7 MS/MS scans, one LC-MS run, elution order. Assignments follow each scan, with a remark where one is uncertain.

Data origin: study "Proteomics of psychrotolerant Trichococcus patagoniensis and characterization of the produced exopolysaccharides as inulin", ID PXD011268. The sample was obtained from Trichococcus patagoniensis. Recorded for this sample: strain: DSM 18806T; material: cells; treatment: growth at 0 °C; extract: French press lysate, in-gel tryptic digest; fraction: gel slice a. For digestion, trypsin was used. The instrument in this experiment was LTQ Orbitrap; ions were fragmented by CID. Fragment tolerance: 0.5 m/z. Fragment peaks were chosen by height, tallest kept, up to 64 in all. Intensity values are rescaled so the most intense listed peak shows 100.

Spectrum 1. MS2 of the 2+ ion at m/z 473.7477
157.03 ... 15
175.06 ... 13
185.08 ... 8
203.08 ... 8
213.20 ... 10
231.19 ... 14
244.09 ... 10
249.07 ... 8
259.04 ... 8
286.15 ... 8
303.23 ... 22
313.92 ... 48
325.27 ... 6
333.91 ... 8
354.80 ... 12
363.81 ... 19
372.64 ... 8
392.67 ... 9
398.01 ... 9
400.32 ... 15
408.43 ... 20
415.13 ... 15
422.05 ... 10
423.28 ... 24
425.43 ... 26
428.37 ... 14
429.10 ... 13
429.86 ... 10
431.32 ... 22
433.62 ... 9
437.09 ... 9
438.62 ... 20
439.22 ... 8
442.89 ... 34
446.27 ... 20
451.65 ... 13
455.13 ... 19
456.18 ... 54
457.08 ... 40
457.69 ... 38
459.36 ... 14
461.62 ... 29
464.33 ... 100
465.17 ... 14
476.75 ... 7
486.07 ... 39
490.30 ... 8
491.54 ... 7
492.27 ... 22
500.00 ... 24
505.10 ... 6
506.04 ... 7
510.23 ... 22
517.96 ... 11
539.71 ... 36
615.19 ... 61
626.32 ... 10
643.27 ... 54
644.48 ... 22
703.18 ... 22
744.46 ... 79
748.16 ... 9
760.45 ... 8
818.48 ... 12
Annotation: prec-H2O++ at 464.33, y7+ at 744.46, y6+ at 615.19, b3-H2O+ at 313.92, y5+ at 486.07, y8++ at 423.28, b5-H2O+ at 500.00, b7+ at 703.18, y4+ at 429.10, a2+ at 175.06, b5+ at 517.96, y2+ at 244.09, b2+ at 203.08, b2-H2O+ at 185.08, y7++ at 372.64
Possible sequences:
  TTEEGGKPK - 98%
Calculated mass: 945.4767 Da
From protein: Leucine--tRNA ligase (leuS, A0A2T5IKM5)
Location: 24-32
Taxon: Trichococcus patagoniensis

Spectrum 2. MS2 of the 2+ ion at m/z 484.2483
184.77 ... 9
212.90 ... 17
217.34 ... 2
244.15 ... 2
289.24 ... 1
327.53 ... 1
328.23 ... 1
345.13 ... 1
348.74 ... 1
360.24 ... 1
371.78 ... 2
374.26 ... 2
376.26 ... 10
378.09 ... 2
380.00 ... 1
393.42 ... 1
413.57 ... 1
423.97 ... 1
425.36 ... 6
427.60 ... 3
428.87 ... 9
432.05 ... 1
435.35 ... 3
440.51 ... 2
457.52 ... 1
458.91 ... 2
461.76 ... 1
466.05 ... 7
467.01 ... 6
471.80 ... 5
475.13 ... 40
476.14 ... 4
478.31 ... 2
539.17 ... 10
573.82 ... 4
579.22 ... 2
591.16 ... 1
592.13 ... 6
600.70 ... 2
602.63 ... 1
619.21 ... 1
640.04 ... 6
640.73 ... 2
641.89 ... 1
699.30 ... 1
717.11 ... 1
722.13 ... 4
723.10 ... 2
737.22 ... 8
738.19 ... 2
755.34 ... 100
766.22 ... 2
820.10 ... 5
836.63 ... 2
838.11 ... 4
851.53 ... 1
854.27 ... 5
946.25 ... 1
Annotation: y6+ at 755.34, prec-H2O++ at 475.13, b2+ at 212.90, y4+ at 539.17, y3+ at 376.26, b4+ at 428.87, a2+ at 184.77, y6-H2O+ at 737.22, y5+ at 640.04, b5+ at 592.13, y7+ at 854.27, y7++ at 427.60, y6++ at 378.09
Possible sequences:
  IVDTYSNR - 95%
Calculated mass: 966.4771 Da
From protein: site-specific DNA-methyltransferase (adenine-specific) (C8U37_11131, A0A2T5IJE4)
Location: 448-455
Taxon: Trichococcus patagoniensis

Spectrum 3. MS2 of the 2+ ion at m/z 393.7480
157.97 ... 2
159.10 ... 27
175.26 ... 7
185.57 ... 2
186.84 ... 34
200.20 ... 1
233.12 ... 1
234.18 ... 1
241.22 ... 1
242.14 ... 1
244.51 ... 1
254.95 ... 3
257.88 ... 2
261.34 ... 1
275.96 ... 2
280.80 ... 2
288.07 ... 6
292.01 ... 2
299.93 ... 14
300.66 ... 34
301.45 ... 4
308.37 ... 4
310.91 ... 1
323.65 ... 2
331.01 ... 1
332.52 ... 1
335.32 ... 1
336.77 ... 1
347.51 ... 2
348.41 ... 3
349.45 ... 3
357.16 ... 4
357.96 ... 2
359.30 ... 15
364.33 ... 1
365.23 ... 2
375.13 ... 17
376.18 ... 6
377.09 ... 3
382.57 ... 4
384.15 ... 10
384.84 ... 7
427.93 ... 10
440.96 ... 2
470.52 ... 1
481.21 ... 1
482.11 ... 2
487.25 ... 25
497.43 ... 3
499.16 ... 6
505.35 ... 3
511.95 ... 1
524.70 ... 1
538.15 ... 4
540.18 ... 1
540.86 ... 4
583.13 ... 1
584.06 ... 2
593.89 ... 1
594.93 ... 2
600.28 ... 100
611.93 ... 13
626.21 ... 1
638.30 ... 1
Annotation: y5+ at 600.28, y5++ at 300.66, b2+ at 186.84, a2+ at 159.10, y4+ at 487.25, y3+ at 359.30, b3+ at 299.93, b4+ at 427.93, y2+ at 288.07, b5+ at 499.16
Possible sequences:
  SVLQAIR - 80%

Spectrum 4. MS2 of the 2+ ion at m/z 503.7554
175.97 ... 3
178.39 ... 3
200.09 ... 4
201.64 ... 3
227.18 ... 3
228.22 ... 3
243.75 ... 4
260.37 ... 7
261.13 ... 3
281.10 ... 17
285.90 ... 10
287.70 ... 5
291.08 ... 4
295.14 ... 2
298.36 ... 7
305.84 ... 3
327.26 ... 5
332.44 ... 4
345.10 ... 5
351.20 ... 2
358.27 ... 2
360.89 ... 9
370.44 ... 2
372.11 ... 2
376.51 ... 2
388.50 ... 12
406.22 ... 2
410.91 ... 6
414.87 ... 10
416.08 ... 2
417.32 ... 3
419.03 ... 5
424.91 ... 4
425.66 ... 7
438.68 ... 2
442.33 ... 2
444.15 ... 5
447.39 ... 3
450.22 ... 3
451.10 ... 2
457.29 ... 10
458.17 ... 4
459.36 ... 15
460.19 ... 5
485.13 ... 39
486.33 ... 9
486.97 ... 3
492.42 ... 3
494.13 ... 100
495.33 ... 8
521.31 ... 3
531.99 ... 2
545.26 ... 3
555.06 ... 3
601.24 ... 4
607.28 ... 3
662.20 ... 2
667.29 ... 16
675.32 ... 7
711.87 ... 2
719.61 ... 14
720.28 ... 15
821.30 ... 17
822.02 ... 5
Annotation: no ion series assigned
Possible sequences: no peptide assigned

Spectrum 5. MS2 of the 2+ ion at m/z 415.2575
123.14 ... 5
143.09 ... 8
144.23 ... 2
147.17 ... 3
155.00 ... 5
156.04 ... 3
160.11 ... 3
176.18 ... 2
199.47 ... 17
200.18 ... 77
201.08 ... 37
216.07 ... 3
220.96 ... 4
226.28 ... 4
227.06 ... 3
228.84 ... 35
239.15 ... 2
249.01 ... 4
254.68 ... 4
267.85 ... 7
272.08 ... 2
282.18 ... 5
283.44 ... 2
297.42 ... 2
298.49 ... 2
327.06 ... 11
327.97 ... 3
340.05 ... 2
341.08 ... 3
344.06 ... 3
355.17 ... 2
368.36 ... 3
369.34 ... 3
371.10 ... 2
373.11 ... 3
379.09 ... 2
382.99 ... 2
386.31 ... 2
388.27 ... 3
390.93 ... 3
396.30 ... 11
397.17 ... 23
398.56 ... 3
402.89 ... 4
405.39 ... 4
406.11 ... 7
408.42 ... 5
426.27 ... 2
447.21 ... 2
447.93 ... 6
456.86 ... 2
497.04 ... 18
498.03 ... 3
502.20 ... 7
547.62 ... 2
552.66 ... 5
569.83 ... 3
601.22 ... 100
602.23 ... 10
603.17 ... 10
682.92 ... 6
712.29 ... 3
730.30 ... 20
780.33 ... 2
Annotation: y5+ at 601.22, b2+ at 228.84, y6+ at 730.30, y5+ isotope at 602.23, y4+ at 502.20, prec-H2O++ at 406.11, y6-H2O+ at 712.29, y3+ at 373.11, y3-H2O+ at 355.17
Possible sequences:
  VEVEILK - 75%

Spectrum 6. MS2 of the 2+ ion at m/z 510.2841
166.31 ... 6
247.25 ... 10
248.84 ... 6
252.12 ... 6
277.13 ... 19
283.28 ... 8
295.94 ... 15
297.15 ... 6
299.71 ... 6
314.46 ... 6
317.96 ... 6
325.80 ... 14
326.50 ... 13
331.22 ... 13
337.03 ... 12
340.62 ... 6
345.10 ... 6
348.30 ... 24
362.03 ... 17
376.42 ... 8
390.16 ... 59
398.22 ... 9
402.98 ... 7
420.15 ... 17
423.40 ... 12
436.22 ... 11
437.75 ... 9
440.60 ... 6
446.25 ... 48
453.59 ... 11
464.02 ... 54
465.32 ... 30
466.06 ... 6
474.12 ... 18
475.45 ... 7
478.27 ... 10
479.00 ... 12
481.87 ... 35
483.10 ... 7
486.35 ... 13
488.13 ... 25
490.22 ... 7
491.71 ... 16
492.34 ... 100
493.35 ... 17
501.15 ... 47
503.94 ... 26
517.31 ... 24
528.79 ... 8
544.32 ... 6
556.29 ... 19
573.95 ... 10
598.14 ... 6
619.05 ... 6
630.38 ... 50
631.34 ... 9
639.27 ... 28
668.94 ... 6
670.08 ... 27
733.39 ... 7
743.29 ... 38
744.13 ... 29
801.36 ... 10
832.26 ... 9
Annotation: b3+ at 390.16, y6+ at 630.38, y4+ at 446.25, prec-H2O++ at 501.15, y7+ at 743.29, y5+ at 517.31, b5-H2O+ at 556.29, b2+ at 277.13
Possible sequences:
  M[Oxidation]EILAGLTR - 95%
Calculated mass: 1018.5481 Da
From protein: SNF2 family DNA or RNA helicase (C8U37_10916, A0A2T5IKA2)
Location: 873-881
Taxon: Trichococcus patagoniensis

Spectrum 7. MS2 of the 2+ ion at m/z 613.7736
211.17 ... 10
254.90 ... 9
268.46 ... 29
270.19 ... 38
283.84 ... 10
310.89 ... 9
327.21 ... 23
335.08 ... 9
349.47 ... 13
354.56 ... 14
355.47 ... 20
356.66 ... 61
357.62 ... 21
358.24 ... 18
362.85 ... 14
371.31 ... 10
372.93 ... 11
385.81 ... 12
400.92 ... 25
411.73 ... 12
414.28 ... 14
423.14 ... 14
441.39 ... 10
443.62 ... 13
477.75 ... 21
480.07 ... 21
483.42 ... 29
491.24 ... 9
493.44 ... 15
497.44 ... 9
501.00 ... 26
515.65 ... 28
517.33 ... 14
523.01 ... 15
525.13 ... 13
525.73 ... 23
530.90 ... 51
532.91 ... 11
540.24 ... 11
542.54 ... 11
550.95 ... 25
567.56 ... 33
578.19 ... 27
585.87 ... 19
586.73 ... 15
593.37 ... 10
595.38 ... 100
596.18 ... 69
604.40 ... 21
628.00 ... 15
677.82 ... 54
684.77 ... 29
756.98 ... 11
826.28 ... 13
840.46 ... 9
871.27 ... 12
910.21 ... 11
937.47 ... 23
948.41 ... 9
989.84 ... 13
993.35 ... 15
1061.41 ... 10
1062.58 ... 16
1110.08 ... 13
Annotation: no ion series assigned
Possible sequences: not identified